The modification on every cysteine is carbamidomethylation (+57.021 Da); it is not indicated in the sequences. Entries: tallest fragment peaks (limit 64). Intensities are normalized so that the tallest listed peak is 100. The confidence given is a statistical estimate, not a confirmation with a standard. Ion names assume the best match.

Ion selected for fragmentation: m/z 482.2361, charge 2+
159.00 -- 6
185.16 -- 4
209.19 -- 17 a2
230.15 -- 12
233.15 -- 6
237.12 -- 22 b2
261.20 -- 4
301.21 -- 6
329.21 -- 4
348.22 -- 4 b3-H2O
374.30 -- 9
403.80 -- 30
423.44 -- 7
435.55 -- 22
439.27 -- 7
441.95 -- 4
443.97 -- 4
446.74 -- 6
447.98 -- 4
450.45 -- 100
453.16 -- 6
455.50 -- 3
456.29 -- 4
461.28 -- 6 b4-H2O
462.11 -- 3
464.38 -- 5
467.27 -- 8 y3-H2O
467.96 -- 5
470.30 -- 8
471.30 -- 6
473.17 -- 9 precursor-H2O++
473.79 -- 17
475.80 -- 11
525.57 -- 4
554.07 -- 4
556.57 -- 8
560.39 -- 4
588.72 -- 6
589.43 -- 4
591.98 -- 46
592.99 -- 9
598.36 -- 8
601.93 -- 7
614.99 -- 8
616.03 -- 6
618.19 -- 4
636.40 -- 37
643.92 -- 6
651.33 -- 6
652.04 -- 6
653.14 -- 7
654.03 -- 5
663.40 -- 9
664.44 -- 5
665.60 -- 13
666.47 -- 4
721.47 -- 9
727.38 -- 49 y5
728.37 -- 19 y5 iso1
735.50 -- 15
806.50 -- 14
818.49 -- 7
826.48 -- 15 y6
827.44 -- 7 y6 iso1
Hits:
#1 HVELM[+15.9949]YR: high
Theoretical neutral mass: 962.4644 Da; Share of listed intensity explained: 22%; Bond coverage: 2 of 6; Precursor neutral mass: 962.458 Da

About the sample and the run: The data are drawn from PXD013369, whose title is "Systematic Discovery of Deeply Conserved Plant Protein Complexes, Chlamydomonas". Taxonomy: Chlamydomonas reinhardtii. Experimental condition: run type: fraction series; strain: UTEX 2337 (cell wall-less); material: whole cells; extract: nuclear extract (CelLytic PN kit); method: size exclusion fractionation (BioSep-SEC-s4000), Orbitrap Fusion; fraction: 34. Protease used: trypsin. Fragments were measured at unit resolution, so match them within 0.5 m/z.